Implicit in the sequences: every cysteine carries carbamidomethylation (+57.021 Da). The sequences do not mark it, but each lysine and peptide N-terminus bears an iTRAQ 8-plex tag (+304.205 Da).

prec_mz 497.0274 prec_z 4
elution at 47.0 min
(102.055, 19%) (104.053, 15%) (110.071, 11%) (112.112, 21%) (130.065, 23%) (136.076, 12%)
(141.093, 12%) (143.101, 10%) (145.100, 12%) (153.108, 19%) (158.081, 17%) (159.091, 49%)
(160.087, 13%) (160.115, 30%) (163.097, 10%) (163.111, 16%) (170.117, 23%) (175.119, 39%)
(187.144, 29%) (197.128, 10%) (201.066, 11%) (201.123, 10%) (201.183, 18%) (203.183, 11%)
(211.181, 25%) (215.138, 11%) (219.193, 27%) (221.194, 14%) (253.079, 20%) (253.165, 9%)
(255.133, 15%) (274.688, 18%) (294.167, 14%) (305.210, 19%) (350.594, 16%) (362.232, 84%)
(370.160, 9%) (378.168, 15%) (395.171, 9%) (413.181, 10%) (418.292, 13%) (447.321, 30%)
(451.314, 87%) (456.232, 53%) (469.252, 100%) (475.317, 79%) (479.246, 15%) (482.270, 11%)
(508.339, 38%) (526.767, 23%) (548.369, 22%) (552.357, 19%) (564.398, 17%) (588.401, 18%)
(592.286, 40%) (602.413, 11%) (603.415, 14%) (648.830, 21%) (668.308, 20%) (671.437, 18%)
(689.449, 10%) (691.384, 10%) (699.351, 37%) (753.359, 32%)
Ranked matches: {"GILTIMDLRPDHSGR": "99%"}
Mods: only the fixed ones | Protein: Fasciclin-2 (C7M84_001105, A0A3R7QIP8) | Taxon: Penaeus vannamei | Precursor neutral mass: 1984.080 Da
Marked peaks:
immonium M	104.053
immonium H	110.071
y1	175.119
int LT-CO	187.144
int LT-H2O	197.128
int LT	215.138
intact tag	305.210
b1	362.232
a2	447.321
y4	456.232
y8²⁺	469.252
b2	475.317
int DLRP	482.270
y9²⁺	526.767
b3	588.401
y10²⁺	592.286
y11²⁺	648.830
y6	668.308
b4-H2O	671.437
b4	689.449
y12²⁺	699.351

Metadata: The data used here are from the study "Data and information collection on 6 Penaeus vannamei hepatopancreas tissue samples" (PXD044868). Organism: Penaeus vannamei. Experimental condition: material: hepatopancreas; treatment: white spot syndrome virus infection; time: 12 h post infection. The peptides come from proteins digested with trypsin. Note that the instrument was Q Exactive HF.